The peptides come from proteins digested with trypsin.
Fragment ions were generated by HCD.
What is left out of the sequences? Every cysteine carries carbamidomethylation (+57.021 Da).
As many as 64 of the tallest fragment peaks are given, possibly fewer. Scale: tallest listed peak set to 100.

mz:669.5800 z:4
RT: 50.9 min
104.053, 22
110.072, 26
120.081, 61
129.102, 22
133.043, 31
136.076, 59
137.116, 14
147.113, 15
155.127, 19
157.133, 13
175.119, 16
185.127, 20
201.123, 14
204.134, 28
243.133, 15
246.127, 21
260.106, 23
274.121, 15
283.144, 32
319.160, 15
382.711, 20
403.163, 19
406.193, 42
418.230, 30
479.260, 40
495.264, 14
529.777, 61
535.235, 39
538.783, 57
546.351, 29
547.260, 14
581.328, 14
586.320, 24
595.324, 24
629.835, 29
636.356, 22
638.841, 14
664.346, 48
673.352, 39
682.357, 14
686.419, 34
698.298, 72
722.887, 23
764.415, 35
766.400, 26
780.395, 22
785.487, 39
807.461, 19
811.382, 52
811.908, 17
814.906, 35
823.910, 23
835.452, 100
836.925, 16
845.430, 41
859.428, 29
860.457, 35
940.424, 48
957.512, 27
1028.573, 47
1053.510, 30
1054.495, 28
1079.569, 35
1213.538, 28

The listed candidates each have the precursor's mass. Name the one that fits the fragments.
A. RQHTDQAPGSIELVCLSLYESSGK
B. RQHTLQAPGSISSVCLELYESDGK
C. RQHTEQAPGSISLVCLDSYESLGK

Answer B: RQHTLQAPGSISSVCLELYESDGK. Compare the matched b and y ions: 2 for A, 21 for B and 2 for C.

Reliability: 0.99
Marked peaks: 110.072 [imm H], 129.102 [y1-H2O+], 133.043 [imm C(cam)], 136.076 [imm Y], 147.113 [y1+], 201.123 [internal SI], 204.134 [y2+], 243.133 [internal LE], 246.127 [internal CL-CO], 260.106 [internal VC], 274.121 [internal CL], 319.160 [y3+], 382.711 [b6++], 403.163 [internal CLE], 406.193 [y4+], 418.230 [b7++], 495.264 [b9++], 529.777 [b10-H2O++], 535.235 [y5+], 538.783 [b10++], 586.320 [b11-H2O++], 595.324 [b11++], 629.835 [b12-H2O++], 636.356 [b5+], 638.841 [b12++], 673.352 [b13-H2O++], 682.357 [b13++], 698.298 [y6+], 722.887 [b14-H2O++], 764.415 [b6+], 807.461 [a7+], 811.382 [y7+], 811.908 [b15++], 835.452 [b7+], 940.424 [y8+], 1053.510 [y9+], 1213.538 [y10+]